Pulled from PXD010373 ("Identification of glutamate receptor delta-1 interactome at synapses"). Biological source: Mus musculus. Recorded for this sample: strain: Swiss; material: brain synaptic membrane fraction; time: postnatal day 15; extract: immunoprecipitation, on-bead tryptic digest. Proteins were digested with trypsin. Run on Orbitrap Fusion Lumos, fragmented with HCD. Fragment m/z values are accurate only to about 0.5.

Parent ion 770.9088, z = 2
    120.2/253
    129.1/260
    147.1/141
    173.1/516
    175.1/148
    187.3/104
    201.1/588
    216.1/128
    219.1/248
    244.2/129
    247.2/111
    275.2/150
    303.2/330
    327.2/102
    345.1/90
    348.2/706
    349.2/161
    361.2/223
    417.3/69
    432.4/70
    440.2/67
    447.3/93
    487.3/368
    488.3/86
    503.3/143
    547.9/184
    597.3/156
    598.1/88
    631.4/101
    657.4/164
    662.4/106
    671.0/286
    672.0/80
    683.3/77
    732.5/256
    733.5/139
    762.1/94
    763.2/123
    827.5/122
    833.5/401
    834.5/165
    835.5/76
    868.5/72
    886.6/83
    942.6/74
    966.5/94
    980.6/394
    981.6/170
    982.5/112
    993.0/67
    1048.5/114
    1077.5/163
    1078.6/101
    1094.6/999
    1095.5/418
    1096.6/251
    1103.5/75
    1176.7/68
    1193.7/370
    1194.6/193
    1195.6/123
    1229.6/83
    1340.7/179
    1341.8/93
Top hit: SLFVNFTTQAERK (99%)
Modified residues: none; Elemental formula: C69H109N19O21; Calculated monoisotopic mass: 1539.8045 Da; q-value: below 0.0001; Protein's organism: Mus musculus; Measured neutral mass: 1539.803 Da
Fragment matches: 147.1 -> y1, 303.2 -> y2, 432.4 -> y3, 503.3 -> y4, 631.4 -> y5, 732.5 -> y6, 833.5 -> y7, 417.3 -> y7^2+, 980.6 -> y8, 1094.6 -> y9, 547.9 -> y9^2+, 1193.7 -> y10, 597.3 -> y10^2+, 1340.7 -> y11, 671.0 -> y11^2+, 201.1 -> b2, 348.2 -> b3, 447.3 -> b4, 129.1 -> y1-18, 1077.5 -> y9-17, 1176.7 -> y10-17, 173.1 -> a2, 762.1 -> prec-18^2+, 120.2 -> imm(F), 733.5 -> y6 isotope, 834.5 -> y7 isotope, 981.6 -> y8 isotope, 1078.6 -> y9-17 isotope, 1095.5 -> y9 isotope, 1194.6 -> y10 isotope, 1341.8 -> y11 isotope